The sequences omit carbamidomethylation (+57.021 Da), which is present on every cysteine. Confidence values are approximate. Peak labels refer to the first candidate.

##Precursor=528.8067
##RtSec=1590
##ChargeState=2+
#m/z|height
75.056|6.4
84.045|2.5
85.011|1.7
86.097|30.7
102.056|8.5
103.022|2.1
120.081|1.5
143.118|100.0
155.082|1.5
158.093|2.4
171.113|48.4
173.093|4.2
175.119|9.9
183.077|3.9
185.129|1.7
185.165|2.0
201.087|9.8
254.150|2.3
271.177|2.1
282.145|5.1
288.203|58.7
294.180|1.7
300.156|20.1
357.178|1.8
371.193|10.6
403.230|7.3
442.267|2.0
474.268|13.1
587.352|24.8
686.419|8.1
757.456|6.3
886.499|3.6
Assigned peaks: 84.045 (E-18 immonium), 86.097 (L/I immonium), 102.056 (E immonium), 143.118 (a(2)), 158.093 (y(1)-17), 171.113 (b(2)), 173.093 (int(EA-28)), 175.119 (y(1)), 183.077 (int(EA-18)), 185.129 (int(LA)), 201.087 (int(EA)), 271.177 (y(2)-17), 282.145 (b(3)-18), 288.203 (y(2)), 294.180 (y(5)^2), 300.156 (b(3)), 371.193 (b(4)), 403.230 (y(3)), 474.268 (y(4)), 587.352 (y(5)), 686.419 (y(6)), 757.456 (y(7)), 886.499 (y(8))
Candidate: GIEAVLADLR (prob. 99%)
PTMs: none | Precursor error: +1.3 ppm | Intensity explained: 95% | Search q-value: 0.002 | Organism: Pseudomonas aeruginosa

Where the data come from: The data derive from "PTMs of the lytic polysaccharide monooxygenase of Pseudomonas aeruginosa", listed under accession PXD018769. This sample is of Pseudomonas aeruginosa origin. CbpD digested in solution with trypsin or chymotrypsin; peptides desalted on C18 ZipTips in 0.1% TFA; nano HPLC coupled to Q Exactive orbitrap. Sample details: material: purified CbpD protein. Digestion was done with trypsin. Source instrument: Q Exactive.